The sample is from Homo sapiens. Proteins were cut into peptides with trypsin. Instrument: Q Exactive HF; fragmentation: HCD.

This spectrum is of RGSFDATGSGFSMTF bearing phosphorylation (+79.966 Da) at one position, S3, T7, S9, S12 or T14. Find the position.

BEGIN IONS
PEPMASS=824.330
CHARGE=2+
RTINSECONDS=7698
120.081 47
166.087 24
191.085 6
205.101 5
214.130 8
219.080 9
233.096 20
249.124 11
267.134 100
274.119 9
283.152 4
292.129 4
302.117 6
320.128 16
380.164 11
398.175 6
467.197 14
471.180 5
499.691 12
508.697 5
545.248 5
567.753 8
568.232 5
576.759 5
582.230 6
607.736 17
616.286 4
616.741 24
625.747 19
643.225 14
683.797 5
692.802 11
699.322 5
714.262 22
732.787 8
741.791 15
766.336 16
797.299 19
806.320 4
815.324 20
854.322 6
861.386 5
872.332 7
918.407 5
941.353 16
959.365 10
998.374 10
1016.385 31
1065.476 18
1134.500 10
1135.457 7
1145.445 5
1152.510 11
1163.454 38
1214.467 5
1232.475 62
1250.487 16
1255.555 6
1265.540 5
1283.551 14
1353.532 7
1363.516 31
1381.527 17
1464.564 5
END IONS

The modified residue is S3: RGS[Phospho]FDATGSGFSMTF. With the modification on S3 there is a fit to b5 at 643.225 and b6 at 714.262; with it on T7 there is not. The modification must be on S3, not on S9, to fit b5 at 643.225, b6 at 714.262 and b8 at 872.332. Looking at b6 at 714.262, b10 at 1016.385 and b11 at 1163.454, the match is with S3, not with S12.

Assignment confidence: almost certain
Assigned peaks: y1 166.087 | y2 267.134 | y3 398.175 | b2 214.130 | b5 643.225 | b6 714.262 | b8 872.332 | b9 959.365 | b10 1016.385 | b10^2 508.697 | b11 1163.454 | b11^2 582.230 | b12 1250.487 | b12^2 625.747 | b13 1381.527 | b14^2 741.791 | y2-H2O 249.124 | y3-H2O 380.164 | y4-H2O 467.197 | b3-H3PO4 283.152 | b5-H3PO4 545.248 | b6-H3PO4 616.286 | b7-H2O 797.299 | b8-H2O 854.322 | b9-H3PO4 861.386 | b9-H2O 941.353 | b9-H2O^2 471.180 | b10-H3PO4 918.407 | b10-H2O 998.374 | b10-H2O^2 499.691 | b11-H3PO4 1065.476 | b11-H2O 1145.445 | b12-H3PO4 1152.510 | b12-H2O 1232.475 | b12-H3PO4^2 576.759 | b12-H2O^2 616.741 | b13-H3PO4 1283.551 | b13-H2O 1363.516 | b14-H2O 1464.564 | b14-H3PO4^2 692.802 | b14-H2O^2 732.787 | a11 1135.457 | a13 1353.532 | internal-SM-CO 191.085 | internal-MT-CO 205.101 | internal-SM 219.080 | internal-MT 233.096 | internal-SGF-H2O 274.119 | internal-SGF 292.129 | internal-SMT-H2O 302.117 | internal-SMT 320.128 | F immonium 120.081